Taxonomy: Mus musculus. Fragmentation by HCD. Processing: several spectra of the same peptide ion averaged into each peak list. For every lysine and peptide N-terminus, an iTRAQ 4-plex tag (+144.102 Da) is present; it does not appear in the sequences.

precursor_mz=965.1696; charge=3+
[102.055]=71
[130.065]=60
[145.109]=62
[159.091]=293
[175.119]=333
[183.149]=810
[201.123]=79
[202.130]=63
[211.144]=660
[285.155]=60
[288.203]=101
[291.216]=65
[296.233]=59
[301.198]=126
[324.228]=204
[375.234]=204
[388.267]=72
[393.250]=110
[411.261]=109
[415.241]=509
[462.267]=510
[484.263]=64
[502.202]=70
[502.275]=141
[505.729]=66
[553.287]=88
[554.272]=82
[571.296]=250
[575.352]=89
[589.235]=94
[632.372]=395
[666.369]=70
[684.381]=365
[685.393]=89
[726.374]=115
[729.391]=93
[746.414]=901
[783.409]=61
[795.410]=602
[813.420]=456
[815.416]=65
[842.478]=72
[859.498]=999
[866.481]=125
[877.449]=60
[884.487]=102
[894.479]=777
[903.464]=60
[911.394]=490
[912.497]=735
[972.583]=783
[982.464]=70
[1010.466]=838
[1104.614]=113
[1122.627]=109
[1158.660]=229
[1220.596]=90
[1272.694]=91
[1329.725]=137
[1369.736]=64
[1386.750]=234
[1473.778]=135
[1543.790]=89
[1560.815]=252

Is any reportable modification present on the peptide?
Yes, it is modified: phosphorylation on S5.

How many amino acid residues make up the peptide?
26 amino acid residues.

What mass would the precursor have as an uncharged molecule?
A neutral mass of 2892.487 Da follows from (m/z − 1.00728) × 3.

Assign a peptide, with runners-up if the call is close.
GVNSS[Phospho]LEVPIISSGGNWLINGLSSLR (prob. 95%)

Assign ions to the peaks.
imm. E (102.055), intact tag (145.109), imm. W (159.091), y1 (175.119), internal-PI-CO (183.149), internal-IS (201.123), b1 (202.130), internal-PI (211.144), internal-ING (285.155), y2 (288.203), b2 (301.198), internal-PII (324.228), y3 (375.234), internal-PIIS (411.261), b3 (415.241), y4 (462.267), b4-H2O (484.263), b4 (502.275), b5-H3PO4 (571.296), y5 (575.352), y6 (632.372), b6-H3PO4 (684.381), b6-H3PO4 iso1 (685.393), y7-NH3 (729.391), y7 (746.414), b7-H3PO4 (813.420), y8-NH3 (842.478), y8 (859.498), b7 (911.394), b8-H3PO4 (912.497), y9 (972.583), a8 (982.464), b8 (1010.466), b10-H3PO4 (1122.627), y10 (1158.660), b10 (1220.596), y11 (1272.694), y12 (1329.725), y13 (1386.750), y14 (1473.778), y15-NH3 (1543.790), y15 (1560.815)

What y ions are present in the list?
y1, y2, y3, y4, y5, y6, y7, y8, y9, y10, y11, y12, y13, y14 and y15.

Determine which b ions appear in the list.
b1, b2, b3, b4, b7, b8 and b10.

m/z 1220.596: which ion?
The signal at m/z 1220.596 corresponds to b10, namely the first 10 residues (GVNSSLEVPI), charge 1+.